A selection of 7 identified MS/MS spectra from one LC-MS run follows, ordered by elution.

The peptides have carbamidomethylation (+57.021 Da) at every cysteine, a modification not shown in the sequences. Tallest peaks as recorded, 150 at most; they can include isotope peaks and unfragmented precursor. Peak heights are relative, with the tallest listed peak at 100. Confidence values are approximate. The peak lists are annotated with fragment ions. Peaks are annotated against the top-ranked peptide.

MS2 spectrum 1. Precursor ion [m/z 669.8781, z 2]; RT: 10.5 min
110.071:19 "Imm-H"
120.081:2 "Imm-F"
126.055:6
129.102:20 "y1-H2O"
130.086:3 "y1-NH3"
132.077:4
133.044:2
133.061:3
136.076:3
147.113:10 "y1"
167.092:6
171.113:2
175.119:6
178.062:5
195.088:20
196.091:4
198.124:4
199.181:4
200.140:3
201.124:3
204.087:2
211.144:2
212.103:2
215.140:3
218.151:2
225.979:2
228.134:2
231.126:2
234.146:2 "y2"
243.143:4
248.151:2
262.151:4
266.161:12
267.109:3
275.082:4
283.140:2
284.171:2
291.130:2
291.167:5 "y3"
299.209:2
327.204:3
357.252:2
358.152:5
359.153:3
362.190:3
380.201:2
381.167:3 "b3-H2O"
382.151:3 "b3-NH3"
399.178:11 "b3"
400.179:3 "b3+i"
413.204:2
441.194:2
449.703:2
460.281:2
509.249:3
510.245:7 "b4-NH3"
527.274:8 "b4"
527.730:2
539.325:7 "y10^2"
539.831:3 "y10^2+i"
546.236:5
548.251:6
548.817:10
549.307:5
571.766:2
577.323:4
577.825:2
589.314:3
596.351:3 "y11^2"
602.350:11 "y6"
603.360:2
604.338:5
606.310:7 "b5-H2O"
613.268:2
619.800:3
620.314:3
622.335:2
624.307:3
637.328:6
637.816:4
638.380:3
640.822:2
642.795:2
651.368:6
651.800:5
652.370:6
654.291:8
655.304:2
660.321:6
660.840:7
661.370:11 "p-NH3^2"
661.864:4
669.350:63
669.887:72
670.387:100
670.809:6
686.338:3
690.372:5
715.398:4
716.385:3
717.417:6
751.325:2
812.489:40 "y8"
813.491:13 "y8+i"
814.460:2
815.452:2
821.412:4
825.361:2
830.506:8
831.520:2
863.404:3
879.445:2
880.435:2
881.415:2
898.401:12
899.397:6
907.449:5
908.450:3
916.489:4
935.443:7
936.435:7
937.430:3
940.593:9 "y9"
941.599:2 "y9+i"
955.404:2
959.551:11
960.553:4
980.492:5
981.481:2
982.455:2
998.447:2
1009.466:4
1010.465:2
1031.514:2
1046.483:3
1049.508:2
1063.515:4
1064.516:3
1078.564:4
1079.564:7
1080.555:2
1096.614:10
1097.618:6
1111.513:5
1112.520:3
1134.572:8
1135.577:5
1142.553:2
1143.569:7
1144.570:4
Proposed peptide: FNHKPLPTIGSK
How sure: 0.99
Theoretical neutral mass: 1337.7456 Da; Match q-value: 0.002

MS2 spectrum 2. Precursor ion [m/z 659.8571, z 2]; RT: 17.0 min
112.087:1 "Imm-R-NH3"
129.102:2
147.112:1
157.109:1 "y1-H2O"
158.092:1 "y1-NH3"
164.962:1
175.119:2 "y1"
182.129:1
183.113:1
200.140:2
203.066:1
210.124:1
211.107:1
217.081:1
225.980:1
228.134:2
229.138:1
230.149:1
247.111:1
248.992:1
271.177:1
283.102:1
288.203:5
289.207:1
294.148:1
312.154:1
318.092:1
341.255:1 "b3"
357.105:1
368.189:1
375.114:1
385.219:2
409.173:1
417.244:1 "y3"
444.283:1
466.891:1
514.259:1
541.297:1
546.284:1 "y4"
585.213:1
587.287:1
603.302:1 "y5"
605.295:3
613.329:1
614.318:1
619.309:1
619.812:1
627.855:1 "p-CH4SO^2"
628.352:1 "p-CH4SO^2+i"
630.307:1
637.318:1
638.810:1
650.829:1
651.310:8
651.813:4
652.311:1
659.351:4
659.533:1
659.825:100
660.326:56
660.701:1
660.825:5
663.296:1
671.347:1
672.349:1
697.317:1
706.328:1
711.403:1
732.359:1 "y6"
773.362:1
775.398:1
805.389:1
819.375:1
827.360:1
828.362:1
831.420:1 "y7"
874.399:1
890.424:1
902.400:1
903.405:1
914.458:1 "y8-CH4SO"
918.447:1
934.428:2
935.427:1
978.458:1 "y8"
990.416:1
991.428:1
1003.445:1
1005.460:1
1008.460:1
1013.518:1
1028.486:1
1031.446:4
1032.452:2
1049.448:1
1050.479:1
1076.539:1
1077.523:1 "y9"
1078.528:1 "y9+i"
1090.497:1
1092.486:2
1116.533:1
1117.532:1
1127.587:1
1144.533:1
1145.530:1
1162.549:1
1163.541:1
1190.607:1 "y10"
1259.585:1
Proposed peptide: KLVM(ox)VEGELER
How sure: 0.85
Other candidates: another sequence or form (0.15)
Theoretical neutral mass: 1317.6962 Da; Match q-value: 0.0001
Looks chimeric with: RLDEVCEELR/2 at m/z 659.82, with 288.203: y2 | 385.219: b3 | 514.259: b4 | 613.329: b5 | 773.362: b6 | 805.389: y6 | 902.400: b7 | 934.428: y7 | 1031.446: b8 | 1144.533: b9

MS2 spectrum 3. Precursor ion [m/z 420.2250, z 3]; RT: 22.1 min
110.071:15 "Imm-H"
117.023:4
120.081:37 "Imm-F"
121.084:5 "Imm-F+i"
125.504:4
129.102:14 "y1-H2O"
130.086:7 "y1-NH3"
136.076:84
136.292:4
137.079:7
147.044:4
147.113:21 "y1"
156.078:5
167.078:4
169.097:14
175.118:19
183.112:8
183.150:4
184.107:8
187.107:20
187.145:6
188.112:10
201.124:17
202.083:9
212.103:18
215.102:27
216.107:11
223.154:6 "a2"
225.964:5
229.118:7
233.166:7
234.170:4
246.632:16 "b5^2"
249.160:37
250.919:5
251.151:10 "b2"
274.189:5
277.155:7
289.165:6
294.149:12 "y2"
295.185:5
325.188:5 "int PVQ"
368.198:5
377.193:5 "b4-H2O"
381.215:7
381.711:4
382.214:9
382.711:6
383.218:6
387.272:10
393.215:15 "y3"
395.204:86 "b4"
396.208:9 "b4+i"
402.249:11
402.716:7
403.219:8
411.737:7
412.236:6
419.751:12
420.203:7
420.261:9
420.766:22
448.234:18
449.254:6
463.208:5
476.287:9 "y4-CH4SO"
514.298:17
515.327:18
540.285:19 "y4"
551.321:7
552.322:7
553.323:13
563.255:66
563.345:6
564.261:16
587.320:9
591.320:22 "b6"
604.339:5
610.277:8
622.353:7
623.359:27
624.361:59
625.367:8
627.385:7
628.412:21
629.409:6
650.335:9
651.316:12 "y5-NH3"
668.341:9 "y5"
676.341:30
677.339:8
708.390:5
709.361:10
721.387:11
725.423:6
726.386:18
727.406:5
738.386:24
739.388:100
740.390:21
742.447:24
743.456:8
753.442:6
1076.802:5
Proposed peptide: HLSGPVQFVM(ox)K
How sure: 0.99
Theoretical neutral mass: 1257.6540 Da; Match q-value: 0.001

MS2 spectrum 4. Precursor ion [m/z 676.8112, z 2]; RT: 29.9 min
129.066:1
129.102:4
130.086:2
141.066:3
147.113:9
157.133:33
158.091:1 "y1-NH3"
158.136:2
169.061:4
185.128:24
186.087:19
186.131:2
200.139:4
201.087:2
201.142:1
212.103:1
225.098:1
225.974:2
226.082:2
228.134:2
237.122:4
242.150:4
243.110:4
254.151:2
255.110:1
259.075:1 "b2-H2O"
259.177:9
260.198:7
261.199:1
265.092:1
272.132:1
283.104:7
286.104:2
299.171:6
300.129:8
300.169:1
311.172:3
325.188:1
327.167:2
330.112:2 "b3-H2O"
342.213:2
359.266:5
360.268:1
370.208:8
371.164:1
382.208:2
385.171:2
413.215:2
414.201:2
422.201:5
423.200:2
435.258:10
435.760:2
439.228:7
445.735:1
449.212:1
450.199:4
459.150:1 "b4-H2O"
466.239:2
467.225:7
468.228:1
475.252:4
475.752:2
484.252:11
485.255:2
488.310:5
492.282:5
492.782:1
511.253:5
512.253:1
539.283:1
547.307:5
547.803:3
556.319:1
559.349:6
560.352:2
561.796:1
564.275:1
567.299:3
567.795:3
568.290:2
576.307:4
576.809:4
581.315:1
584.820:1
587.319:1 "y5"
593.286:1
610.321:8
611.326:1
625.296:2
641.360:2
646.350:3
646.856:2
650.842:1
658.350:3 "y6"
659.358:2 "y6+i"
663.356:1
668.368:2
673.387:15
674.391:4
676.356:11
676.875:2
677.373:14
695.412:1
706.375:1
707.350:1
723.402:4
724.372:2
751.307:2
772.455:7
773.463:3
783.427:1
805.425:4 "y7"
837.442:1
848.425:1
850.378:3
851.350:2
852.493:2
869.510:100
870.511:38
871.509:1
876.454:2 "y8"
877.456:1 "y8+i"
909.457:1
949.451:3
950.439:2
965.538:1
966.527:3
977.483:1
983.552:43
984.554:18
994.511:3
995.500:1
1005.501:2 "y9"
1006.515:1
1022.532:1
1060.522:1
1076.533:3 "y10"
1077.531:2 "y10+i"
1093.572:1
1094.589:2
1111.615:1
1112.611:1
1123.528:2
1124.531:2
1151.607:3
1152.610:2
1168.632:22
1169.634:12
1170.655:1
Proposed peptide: EM(ox)AEAFASDIPR
How sure: 0.90
Theoretical neutral mass: 1351.6078 Da; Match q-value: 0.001
Looks chimeric with: ALGQNPVNAEVLK/2 at m/z 676.88, with 147.113: y1 | 185.128: b2 | 242.150: b3 | 260.198: y2 | 359.266: y3 | 370.208: b4 | 484.252: b5 | 488.310: y4 | 673.387: y6 | 772.455: y7 | 869.510: y8 | 983.552: y9 | 1111.615: y10 | 1168.632: y11

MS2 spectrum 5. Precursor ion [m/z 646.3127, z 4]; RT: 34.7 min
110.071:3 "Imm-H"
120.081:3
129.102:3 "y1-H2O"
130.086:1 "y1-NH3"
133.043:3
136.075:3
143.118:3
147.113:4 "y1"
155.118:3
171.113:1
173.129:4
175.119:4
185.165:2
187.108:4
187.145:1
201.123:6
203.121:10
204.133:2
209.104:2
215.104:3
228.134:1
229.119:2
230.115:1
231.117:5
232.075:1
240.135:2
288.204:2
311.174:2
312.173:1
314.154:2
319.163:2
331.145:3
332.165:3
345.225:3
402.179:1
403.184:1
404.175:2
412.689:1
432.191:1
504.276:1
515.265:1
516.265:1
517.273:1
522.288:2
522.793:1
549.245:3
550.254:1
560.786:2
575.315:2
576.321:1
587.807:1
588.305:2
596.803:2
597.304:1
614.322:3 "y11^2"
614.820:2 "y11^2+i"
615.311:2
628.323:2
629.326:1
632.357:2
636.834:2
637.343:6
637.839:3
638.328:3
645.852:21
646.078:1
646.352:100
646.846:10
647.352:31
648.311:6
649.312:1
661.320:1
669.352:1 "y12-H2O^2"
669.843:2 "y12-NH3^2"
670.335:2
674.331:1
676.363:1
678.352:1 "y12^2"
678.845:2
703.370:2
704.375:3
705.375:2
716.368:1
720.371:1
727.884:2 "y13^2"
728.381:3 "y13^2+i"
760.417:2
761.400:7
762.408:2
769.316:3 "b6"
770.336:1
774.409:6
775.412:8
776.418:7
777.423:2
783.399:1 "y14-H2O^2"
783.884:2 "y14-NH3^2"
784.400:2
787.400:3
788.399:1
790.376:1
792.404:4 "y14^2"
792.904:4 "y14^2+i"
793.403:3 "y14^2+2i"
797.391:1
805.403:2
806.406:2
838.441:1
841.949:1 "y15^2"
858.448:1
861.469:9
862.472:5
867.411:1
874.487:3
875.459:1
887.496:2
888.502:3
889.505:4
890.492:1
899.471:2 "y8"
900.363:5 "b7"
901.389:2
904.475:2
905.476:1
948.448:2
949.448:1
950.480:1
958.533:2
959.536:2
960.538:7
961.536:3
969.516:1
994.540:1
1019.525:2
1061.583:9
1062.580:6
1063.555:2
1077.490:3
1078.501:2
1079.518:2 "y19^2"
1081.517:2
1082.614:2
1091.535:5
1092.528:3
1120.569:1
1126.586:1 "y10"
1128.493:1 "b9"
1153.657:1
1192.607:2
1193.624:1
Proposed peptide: TWHESQMVEVQTQVSHNTEALK
How sure: 0.90
Theoretical neutral mass: 2581.2231 Da; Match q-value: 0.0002

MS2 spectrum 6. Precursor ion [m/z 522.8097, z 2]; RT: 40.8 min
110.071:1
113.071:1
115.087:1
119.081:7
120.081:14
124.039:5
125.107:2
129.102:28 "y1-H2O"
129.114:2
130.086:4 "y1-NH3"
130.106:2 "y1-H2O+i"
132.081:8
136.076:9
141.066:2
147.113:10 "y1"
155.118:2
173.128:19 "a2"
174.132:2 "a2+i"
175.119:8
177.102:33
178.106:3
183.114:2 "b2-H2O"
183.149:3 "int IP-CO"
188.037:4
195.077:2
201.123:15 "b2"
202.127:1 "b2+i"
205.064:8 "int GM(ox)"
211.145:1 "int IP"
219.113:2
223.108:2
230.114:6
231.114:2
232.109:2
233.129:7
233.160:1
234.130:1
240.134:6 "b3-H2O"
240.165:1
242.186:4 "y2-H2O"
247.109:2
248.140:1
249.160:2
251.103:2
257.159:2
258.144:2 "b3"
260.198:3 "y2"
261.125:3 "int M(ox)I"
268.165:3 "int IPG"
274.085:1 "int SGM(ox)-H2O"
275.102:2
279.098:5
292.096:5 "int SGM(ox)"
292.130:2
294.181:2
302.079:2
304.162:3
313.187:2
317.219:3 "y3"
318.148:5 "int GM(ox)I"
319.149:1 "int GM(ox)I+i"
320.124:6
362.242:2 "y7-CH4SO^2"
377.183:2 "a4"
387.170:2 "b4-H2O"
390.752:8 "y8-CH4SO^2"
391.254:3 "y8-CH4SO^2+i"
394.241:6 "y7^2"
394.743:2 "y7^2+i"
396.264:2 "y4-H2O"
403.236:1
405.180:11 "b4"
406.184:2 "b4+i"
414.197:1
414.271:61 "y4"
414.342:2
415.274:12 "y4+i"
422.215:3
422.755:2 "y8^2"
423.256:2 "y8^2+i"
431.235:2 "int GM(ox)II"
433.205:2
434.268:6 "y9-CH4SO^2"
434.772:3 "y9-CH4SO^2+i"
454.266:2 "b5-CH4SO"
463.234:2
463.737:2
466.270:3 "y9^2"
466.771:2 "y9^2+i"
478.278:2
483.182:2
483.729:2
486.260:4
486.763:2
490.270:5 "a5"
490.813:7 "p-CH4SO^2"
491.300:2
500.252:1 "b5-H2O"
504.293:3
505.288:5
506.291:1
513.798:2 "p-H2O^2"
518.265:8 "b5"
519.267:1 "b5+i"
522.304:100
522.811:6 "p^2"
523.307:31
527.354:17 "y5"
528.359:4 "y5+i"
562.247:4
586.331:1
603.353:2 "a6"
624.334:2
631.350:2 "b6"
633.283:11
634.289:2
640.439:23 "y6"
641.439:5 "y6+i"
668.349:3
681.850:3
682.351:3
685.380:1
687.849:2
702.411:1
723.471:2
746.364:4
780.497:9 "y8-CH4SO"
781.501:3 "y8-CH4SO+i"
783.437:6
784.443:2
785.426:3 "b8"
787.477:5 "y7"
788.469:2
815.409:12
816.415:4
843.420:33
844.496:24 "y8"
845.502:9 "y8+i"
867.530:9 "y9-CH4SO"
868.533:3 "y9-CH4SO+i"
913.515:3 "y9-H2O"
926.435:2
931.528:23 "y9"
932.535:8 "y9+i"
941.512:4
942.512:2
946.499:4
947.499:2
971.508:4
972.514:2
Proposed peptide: LSGM(ox)IIPGLK
How sure: 0.99
Theoretical neutral mass: 1043.6049 Da; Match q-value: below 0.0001

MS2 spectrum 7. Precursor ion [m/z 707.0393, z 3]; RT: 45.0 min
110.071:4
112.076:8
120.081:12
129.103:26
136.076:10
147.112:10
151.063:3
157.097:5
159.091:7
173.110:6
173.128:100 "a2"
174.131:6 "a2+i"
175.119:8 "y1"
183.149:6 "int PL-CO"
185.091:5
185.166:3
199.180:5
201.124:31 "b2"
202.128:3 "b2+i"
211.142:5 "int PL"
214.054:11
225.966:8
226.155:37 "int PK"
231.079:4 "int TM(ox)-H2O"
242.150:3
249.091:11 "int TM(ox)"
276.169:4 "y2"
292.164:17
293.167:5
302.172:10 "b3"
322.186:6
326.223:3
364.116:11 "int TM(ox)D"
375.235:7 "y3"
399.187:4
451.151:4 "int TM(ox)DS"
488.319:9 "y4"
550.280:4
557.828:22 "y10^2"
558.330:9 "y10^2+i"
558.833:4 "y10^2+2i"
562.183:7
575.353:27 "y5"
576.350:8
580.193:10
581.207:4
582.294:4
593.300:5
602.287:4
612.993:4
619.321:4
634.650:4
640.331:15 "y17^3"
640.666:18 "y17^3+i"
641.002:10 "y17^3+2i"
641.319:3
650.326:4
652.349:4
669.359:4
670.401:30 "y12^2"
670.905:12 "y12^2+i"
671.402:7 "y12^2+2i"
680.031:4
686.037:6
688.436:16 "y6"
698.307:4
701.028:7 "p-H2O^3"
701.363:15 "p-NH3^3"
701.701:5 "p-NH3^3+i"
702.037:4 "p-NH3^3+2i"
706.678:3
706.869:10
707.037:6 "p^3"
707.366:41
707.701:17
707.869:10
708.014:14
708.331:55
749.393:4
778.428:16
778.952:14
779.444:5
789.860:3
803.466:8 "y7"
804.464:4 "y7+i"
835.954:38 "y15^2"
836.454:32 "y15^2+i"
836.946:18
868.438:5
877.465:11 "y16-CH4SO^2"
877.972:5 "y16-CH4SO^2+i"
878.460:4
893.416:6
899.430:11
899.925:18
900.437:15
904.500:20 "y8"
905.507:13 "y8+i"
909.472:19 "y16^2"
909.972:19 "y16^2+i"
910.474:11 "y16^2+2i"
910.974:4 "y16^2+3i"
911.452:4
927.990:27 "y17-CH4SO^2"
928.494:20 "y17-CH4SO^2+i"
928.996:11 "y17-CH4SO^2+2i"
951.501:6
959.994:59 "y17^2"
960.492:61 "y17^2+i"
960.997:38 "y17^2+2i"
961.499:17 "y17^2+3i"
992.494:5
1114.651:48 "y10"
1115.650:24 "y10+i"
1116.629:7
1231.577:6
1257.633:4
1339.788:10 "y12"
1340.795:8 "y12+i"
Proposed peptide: SITM(ox)DSEPKPLTDISIVTR
How sure: 0.99
Theoretical neutral mass: 2118.0878 Da; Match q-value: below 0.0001

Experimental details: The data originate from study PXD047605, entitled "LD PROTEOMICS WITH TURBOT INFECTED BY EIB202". The biological material was derived from Scophthalmus maximus. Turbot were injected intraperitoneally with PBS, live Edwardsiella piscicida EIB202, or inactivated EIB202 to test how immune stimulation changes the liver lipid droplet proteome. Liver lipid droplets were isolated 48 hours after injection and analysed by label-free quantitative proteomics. Conditions of this sample: material: liver lipid droplets; time: 48 hours post-injection; treatment: PBS injection (control). The peptides come from proteins digested with trypsin. These are HCD spectra acquired on Q Exactive HF.